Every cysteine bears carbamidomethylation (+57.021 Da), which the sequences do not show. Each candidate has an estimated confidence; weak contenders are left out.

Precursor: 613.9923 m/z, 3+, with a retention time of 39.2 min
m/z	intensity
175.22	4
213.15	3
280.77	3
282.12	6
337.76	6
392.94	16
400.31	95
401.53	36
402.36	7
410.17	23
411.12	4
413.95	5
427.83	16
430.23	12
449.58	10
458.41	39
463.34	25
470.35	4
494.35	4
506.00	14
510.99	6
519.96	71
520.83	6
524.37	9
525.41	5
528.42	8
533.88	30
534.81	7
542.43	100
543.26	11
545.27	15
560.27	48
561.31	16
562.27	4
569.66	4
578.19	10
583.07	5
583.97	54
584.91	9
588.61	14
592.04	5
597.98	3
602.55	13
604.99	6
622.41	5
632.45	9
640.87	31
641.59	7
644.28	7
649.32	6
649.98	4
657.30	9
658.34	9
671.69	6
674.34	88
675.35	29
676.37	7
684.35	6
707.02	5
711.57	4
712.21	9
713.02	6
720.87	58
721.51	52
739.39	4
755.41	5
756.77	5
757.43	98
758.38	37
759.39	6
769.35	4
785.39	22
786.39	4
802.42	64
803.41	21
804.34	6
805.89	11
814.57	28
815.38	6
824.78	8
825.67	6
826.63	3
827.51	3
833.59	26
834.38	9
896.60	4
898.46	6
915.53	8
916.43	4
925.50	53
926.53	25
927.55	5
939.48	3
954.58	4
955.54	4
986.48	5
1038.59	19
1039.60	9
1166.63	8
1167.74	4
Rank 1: LVDKSDVPALQNCPQR
Certainty: about even, 50%
Other contenders: IVDKSDVPALQNCPQR, about even, 50%
Measured neutral mass: 1838.955 Da
Fragment matches (top candidate): 175.22 y1; 213.15 b2; 400.31 y3; 427.83 b8^2+; 458.41 y7^2+; 463.34 b9^2+; 519.96 b10^2+; 542.43 y9^2+; 560.27 y4; 561.31 y4 isotope; 583.97 b11^2+; 592.04 y10^2+; 640.87 b12^2+; 649.32 y11^2+; 657.30 y5-NH3; 658.34 b6; 674.34 y5; 675.35 y5 isotope; 720.87 b13^2+; 739.39 b7-H2O; 757.43 b7; 758.38 b7 isotope; 785.39 y6-NH3; 786.39 y6-NH3 isotope; 802.42 y6; 803.41 y6 isotope; 814.57 y14^2+; 833.59 b15^2+; 898.46 y7-NH3; 915.53 y7; 916.43 y7 isotope; 925.50 b9; 926.53 b9 isotope; 986.48 y8; 1038.59 b10; 1039.60 b10 isotope; 1166.63 b11; 1167.74 b11 isotope

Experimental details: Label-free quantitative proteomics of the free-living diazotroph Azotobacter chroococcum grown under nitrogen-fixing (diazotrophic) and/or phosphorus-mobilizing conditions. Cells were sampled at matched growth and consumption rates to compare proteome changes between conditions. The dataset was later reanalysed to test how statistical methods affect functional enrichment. Conditions of this sample: organism: Azotobacter chroococcum; strain: NCIMB 8003; material: cells. The enzyme used for digestion was trypsin. Instrument and fragmentation method: Orbitrap Fusion, CID. Low-resolution MS/MS; allow 0.5 m/z on fragment masses.